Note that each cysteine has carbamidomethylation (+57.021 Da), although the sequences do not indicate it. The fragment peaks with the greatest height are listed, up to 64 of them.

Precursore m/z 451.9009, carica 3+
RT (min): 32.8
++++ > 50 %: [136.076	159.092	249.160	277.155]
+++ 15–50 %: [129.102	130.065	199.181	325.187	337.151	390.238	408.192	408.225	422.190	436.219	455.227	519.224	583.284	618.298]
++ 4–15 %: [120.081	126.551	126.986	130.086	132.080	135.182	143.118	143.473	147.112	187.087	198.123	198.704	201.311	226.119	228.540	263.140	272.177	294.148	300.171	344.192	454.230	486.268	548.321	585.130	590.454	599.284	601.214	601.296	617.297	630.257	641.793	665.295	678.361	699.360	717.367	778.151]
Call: IYIIWEQNM(+15.99)K
Est. probability: 99%
Modified residues: oxidation on M9 | Elemental formula: C63H96N14O17S | Monoisotopic mass: 1352.6799 Da | Error: +0.7 ppm | Bonds covered: 6 of 9 | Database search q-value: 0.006 | Measured neutral mass: 1352.681 Da | Residues whose order the peaks leave open: I1-Y2, I4-W5, E6-Q7
Marked peaks: 129.102 [y1-18], 130.086 [y1-17], 136.076 [imm Y], 147.112 [y1], 159.092 [imm W], 249.160 [a2], 272.177 [internal IW-28], 277.155 [b2], 294.148 [y2], 300.171 [internal IW], 344.192 [y3-64], 390.238 [b3], 408.192 [y3], 519.224 [y4-17], 601.296 [y5-64], 665.295 [y5]

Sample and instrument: Digestion was done with trypsin. Instrument: Q Exactive.